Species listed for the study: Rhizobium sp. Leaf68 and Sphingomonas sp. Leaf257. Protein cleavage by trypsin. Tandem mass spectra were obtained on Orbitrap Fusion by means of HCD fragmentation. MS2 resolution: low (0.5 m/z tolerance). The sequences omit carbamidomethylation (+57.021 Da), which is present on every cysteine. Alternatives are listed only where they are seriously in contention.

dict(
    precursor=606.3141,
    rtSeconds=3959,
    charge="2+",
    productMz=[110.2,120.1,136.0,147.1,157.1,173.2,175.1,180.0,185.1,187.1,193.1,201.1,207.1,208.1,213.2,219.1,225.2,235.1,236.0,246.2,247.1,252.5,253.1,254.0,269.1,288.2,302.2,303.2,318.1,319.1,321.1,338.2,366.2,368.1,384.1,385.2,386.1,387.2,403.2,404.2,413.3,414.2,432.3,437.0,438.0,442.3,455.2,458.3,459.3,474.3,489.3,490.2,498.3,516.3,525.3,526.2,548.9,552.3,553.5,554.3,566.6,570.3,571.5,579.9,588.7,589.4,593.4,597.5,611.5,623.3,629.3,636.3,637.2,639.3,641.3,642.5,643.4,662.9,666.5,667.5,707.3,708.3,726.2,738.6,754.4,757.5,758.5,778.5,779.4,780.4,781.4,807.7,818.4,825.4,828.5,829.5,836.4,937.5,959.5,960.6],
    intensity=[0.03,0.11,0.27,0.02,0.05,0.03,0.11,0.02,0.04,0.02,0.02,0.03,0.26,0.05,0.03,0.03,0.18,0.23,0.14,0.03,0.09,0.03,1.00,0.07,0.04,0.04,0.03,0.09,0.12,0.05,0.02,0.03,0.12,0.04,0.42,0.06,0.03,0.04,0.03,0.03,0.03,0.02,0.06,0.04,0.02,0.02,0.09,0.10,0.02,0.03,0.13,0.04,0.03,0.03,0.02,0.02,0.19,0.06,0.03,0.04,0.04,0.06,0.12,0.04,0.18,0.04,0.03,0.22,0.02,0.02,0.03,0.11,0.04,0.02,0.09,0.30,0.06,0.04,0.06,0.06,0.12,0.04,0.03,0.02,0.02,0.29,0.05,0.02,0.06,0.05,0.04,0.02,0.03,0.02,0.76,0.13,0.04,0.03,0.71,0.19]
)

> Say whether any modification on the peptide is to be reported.
No, none.

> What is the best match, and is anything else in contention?
DHMADALAVLR (very high)

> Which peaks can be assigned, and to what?
175.1: y1
225.2: a2
235.1: b2-H2O
253.1: b2
288.2: y2
366.2: b3-H2O
384.1: b3
385.2: b3 isotope
387.2: y3
455.2: b4
458.3: y4
459.3: y4 isotope
548.9: y10++
570.3: b5
571.5: y5
597.5: precursor-H2O++
623.3: b6-H2O
641.3: b6
642.5: y6
643.4: y6 isotope
754.4: b7
757.5: y7
758.5: y7 isotope
825.4: b8
828.5: y8
829.5: y8 isotope
959.5: y9
960.6: y9 isotope

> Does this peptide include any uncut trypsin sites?
No missed cleavages.

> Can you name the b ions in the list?
b2, b3, b4, b5, b6, b7 and b8.